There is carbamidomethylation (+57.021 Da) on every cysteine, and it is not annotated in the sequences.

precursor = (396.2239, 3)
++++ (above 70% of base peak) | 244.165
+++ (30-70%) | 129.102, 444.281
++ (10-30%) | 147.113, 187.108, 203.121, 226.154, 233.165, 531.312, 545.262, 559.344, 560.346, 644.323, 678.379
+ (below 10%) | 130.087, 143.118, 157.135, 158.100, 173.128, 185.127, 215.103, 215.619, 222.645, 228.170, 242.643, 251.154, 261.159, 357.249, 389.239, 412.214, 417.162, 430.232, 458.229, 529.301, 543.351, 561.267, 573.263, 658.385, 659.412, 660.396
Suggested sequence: VKSDVDVSLPK
Match confidence: probable, 90%
Modifications: none
Theoretical neutral mass: 1185.6605 Da
Intensity explained: 58%
Bond coverage: 8 of 10
Order not shown by the fragments: V1-K2, S3-D4
Labelled peaks:
- 244.165: y2
- 444.281: y4
- 129.102: y1-H2O
- 644.323: b6
- 147.113: y1
- 226.154: y2-H2O
- 187.108: int VS
- 430.232: b4
- 543.351: y5
- 658.385: y6
- 357.249: y3
- 130.087: y1-NH3
- 228.170: b2
- 529.301: b5
- 417.162: int SDVD
- 215.619: b4++
- 215.103: int DV
- 222.645: y4++
- 412.214: b4-H2O

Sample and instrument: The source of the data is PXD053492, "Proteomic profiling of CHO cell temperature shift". The sample derives from Cricetulus griseus. Experimental condition: strain: CHO-K1 (monoclonal antibody producing); material: cells; medium: SFM-II; treatment: 37 °C (no shift). The digest was prepared with trypsin. Run on Orbitrap Eclipse, fragmented with HCD.